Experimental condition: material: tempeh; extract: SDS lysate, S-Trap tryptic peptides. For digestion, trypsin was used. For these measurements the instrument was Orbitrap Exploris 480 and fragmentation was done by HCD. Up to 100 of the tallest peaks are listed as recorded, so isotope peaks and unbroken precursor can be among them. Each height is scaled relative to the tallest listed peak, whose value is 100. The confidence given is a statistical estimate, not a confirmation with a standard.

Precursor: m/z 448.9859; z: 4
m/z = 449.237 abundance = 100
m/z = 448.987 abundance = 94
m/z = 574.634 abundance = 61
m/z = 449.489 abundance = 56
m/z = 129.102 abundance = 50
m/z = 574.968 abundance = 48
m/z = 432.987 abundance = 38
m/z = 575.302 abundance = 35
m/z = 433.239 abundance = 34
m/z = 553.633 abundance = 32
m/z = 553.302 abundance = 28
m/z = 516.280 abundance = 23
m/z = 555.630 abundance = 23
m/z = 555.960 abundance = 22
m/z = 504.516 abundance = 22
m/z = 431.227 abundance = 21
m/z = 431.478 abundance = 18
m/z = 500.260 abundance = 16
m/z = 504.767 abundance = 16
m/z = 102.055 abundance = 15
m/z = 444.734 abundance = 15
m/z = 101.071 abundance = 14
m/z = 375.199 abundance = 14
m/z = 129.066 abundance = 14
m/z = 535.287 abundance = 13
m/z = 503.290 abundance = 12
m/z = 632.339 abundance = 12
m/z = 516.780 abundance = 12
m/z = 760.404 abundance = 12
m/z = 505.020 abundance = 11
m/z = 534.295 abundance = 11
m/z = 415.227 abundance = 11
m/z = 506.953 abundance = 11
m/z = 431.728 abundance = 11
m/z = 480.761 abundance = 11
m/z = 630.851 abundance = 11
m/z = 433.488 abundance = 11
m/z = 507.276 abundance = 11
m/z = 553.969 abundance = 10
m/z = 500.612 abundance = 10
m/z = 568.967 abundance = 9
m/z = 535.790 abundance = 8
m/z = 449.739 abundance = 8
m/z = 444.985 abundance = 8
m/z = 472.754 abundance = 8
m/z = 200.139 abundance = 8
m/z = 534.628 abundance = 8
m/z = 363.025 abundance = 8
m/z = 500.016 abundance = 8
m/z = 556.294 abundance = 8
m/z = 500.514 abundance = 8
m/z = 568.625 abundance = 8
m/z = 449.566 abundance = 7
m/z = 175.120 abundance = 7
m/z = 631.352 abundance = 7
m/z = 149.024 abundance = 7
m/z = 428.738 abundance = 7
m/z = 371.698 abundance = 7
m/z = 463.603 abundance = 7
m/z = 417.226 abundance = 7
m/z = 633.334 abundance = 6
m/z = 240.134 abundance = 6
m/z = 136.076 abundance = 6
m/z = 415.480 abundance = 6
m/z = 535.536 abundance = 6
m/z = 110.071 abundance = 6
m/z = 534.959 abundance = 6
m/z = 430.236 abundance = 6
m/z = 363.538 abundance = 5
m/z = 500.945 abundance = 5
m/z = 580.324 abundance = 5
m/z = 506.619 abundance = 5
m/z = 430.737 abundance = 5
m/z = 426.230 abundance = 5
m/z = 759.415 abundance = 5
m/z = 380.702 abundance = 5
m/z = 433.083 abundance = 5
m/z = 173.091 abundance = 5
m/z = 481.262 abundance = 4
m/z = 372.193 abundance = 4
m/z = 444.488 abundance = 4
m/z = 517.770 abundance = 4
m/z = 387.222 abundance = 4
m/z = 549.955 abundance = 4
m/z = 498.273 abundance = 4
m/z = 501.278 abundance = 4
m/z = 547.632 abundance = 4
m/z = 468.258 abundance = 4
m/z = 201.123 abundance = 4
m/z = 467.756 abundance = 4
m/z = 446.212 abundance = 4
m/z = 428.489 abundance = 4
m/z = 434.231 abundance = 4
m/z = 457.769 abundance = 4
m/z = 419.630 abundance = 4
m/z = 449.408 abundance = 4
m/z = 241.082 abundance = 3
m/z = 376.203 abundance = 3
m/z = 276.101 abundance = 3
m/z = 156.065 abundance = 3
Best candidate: AGM(+15.99)EKTKATVQEKAER
Assignment confidence: 99%
Formula: C73H129N23O27S
Mass error: -0.2 ppm
Explained intensity: 64%
Neutral mass: 1791.914 Da
Residues the ladder does not order: A14-E15
Peak assignments:
- a(2), 101.071
- Imm-E, 102.055
- b(2), 129.066
- y(1), 175.120
- b(3), 276.101
- y(6)-H2O++, 371.698
- y(6)-NH3++, 372.193
- y(3), 375.199
- y(3) M+1, 376.203
- y(6)++, 380.702
- y(10)+++, 387.222
- y(7)++, 430.236
- y(7)++ M+1, 430.737
- y(15)++++, 431.227
- y(15)++++ M+1, 431.478
- y(15)++++ M+2, 431.728
- parent-CH4SO++++, 432.987
- parent-CH4SO++++ M+1, 433.239
- parent-CH4SO++++ M+2, 433.488
- parent-H2O++++, 444.488
- parent-NH3++++, 444.734
- parent-NH3++++ M+1, 444.985
- parent++++, 448.987
- parent++++ M+1, 449.237
- parent++++ M+2, 449.489
- parent++++ M+3, 449.739
- y(12)+++, 463.603
- y(8)++, 480.761
- y(8)++ M+1, 481.262
- y(4), 503.290
- y(13)+++, 506.619
- y(9)-H2O++, 507.276
- y(9)++, 516.280
- y(9)++ M+1, 516.780
- y(14)+++, 555.630
- y(14)+++ M+1, 555.960
- y(14)+++ M+2, 556.294
- y(15)+++, 574.634
- y(15)+++ M+1, 574.968
- y(15)+++ M+2, 575.302
- y(10)++, 580.324
- y(11)++, 630.851
- y(11)++ M+1, 631.352
- y(5), 632.339
- y(13)++, 759.415
- y(6), 760.404